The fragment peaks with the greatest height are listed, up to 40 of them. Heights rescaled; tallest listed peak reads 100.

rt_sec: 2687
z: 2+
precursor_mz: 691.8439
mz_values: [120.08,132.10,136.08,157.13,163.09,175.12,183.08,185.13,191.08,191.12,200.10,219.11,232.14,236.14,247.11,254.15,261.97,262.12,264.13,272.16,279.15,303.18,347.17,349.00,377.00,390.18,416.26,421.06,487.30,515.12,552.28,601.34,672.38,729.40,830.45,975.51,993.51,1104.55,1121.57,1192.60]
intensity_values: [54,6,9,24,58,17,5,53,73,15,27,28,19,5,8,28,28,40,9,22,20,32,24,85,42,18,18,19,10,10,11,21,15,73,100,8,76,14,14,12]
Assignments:
175.12	y1
232.14	y2
303.18	y3
416.26	y4
487.30	y5
601.34	y6
672.38	y7
729.40	y8
830.45	y9
993.51	y10
1121.57	y11
1192.60	y12
191.08	b1
262.12	b2
390.18	b3
975.51	y10-H2O
1104.55	y11-NH3
552.28	y11-H2O^2+
163.09	a1
157.13	int AI-CO
185.13	int AI
200.10	int AQ
120.08	imm F
136.08	imm Y
Top candidate: [+43.0058]-FAQYTGANAIAGR
Conf.: 90%
Competing matches: n/a
PTMs: carbamylation on the N-terminus
Chemical formula: C60H91N19O19
Calculated mass: 1381.6739 Da
Precursor error: -0.4 ppm
Intensity explained: 69%
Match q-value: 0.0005
Measured neutral mass: 1381.673 Da
Order taken from the database: none

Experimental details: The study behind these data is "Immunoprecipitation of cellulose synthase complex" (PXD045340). The sample under study is from Arabidopsis thaliana. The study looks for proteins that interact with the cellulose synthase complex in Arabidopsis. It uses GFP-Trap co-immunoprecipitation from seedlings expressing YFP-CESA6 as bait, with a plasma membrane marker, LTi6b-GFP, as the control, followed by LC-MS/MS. Experimental condition: material: seedlings; genotype: expressing LTi6b-GFP; treatment: control bait LTi6b-GFP; time: 10 days old; extract: GFP-Trap immunoprecipitation, on-bead trypsin digest. Protein cleavage by trypsin. MS instrument: Q Exactive | fragmentation: HCD.